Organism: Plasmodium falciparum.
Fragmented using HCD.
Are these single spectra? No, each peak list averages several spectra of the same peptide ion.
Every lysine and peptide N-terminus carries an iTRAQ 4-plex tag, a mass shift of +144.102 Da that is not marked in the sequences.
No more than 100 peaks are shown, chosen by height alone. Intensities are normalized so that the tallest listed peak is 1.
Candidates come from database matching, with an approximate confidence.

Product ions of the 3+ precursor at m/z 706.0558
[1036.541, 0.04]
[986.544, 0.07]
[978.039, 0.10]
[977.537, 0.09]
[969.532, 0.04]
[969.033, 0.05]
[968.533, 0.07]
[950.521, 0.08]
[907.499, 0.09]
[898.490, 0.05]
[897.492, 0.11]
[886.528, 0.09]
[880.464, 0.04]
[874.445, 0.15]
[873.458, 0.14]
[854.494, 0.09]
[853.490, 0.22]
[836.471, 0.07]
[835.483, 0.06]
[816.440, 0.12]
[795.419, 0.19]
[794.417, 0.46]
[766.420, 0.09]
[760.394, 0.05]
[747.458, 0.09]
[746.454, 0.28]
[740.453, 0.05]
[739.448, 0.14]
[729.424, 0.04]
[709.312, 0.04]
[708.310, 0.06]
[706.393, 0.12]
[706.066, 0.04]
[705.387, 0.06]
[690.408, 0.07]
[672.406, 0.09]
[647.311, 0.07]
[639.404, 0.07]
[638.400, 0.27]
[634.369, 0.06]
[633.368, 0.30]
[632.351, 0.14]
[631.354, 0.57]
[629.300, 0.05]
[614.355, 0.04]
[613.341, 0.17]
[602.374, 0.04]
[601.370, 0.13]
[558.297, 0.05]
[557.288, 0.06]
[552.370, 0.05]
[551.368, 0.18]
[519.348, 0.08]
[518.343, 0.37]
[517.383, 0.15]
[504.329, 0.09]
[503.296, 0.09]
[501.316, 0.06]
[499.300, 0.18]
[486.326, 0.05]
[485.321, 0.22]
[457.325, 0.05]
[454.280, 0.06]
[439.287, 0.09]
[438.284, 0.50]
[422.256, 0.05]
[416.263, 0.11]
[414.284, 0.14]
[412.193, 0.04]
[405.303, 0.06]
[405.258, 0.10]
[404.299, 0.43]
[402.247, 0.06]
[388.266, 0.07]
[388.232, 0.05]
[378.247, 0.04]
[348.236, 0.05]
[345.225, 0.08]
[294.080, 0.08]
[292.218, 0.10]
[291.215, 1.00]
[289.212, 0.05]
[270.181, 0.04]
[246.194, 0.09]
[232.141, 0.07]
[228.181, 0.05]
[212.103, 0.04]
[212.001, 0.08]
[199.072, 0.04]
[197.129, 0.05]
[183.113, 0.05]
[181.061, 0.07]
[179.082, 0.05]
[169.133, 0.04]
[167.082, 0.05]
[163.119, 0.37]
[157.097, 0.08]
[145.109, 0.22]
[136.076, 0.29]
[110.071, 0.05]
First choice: SIATNYIENINTSLFK
Confidence: 0.99
Mods: only the fixed ones
Intensity explained: 47%
Cleavages seen: 13 of 15
Stretches of unproven order: T4-N5, N9-I10
Fragment ions: y1 = 291.22, b5 = 631.35, y2 = 438.28, b6 = 794.42, imm. Y = 136.08, y4 = 638.40, intact tag = 145.11, y6 = 853.49, b6 iso1 = 795.42, b4-H2O = 499.30, y3 = 551.37, b5-H2O = 613.34, y5 = 739.45, b5 iso1 = 632.35, b3 = 416.26, y1 iso1 = 292.22, a6 = 766.42, y2 iso1 = 439.29, y6 iso1 = 854.49, b7 = 907.50, b2 = 345.23, y6-NH3 = 836.47, y4 iso1 = 639.40, a3 = 388.27, b1 = 232.14, y6-H2O = 835.48, y3 iso1 = 552.37, y5 iso1 = 740.45, b5-H2O iso1 = 614.36, b8 = 1036.54, p^3+ = 706.07